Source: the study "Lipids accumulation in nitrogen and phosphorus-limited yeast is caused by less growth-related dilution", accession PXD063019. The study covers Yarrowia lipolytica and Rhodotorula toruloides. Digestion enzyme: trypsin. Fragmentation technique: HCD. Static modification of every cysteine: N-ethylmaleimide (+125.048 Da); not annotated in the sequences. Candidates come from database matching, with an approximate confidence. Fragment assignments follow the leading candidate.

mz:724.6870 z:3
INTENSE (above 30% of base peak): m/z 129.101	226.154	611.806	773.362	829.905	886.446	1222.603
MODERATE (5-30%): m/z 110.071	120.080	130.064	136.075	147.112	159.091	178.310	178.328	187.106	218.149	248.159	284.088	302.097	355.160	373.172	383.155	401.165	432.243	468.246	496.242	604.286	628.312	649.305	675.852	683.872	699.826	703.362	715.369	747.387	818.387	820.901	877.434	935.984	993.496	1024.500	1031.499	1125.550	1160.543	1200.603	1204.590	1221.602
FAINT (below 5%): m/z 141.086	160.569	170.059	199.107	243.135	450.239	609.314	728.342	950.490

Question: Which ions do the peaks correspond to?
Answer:
  829.905 y16²⁺
  129.101 y1-H2O
  886.446 y17²⁺
  773.362 y15²⁺
  1031.499 y11
  383.155 b4-H2O
  649.305 y13²⁺
  818.387 y8
  1160.543 y12
  699.826 y14²⁺
  496.242 b5-H2O
  302.097 b3
  284.088 b3-H2O
  993.496 y19²⁺
  120.080 Imm-F
  604.286 y6
  218.149 y2
  820.901 y16-H2O²⁺
  877.434 y17-H2O²⁺
  373.172 a4
  703.362 y7
  147.112 y1
  432.243 y4
  110.071 Imm-H
  401.165 b4
  935.984 y18²⁺

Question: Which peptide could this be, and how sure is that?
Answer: EGDVILFTHEGGVDVGDVDAK, 0.99

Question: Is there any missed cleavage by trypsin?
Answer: Zero.

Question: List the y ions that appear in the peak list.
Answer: y1, y2, y4, y6, y7, y8, y11, y12, y13, y14, y15, y16, y17, y18 and y19.

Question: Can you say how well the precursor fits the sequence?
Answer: Calculation gives m/z 724.6867, hence an error of +0.4 ppm.

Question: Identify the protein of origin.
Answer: ATP citrate synthase (Rt10032_c10g4086, A0A511KI61, Rhodotorula toruloides), residues 157 to 177 (shared; other genes: 3).